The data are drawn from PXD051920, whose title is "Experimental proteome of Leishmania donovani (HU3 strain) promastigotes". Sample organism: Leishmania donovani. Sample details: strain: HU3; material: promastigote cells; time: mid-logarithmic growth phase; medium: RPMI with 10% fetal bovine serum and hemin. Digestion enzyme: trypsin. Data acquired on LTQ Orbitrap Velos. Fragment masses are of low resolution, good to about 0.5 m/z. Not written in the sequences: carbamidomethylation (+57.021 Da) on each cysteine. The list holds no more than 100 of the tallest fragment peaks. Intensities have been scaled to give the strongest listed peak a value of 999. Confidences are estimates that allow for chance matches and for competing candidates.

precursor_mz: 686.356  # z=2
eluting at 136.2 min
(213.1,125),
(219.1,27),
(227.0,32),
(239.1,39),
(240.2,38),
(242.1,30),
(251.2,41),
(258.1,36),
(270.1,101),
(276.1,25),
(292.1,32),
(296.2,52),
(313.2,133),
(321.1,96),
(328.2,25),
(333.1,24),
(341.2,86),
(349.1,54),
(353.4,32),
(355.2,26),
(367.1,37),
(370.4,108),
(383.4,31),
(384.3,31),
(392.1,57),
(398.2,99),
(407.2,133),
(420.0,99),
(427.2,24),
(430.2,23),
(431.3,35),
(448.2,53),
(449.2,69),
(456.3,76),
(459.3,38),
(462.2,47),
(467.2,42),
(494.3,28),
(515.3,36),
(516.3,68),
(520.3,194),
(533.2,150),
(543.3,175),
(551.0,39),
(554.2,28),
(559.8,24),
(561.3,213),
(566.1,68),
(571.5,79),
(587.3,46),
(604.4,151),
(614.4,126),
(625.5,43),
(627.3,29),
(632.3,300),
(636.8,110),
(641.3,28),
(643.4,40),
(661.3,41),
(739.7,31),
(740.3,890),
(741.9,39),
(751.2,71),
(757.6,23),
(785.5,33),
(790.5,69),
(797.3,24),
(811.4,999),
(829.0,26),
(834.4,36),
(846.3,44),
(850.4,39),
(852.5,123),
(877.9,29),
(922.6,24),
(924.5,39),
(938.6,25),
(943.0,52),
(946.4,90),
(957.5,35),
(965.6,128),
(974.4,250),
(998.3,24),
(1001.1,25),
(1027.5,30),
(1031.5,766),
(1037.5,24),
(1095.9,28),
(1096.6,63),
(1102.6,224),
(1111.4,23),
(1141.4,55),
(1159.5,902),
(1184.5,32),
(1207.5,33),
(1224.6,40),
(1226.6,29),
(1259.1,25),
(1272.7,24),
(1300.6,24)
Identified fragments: {"276.1": "y2 +EK", "407.2": "y3 +M", "520.3": "y4 +L", "740.3": "y6 +GY", "811.4": "y7 +A", "974.4": "y8 +Y", "1031.5": "y9 +G", "1102.6": "y10 +A", "1159.5": "y11 +G", "1272.7": "y12 +L", "636.8": "y12(2+)", "213.1": "b2 +VL", "270.1": "b3 +G", "341.2": "b4 +A", "398.2": "b5 +G", "561.3": "b6 +Y", "632.3": "b7 +A", "852.5": "b9 +GY", "965.6": "b10 +L", "1096.6": "b11 +M", "957.5": "y8-NH3", "543.3": "b6-H2O", "614.4": "b7-H2O", "834.4": "b9-H2O", "1207.5": "b12-H2O", "313.2": "a4", "604.4": "a7", "661.3": "a8"}
Candidate: VLGAGYAGYLMEK
Probability: 99%
Calculated monoisotopic mass: 1370.6904 Da; Intensity explained: 68%; Cleavages seen: 10 of 12; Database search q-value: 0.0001; Neutral mass: 1370.697 Da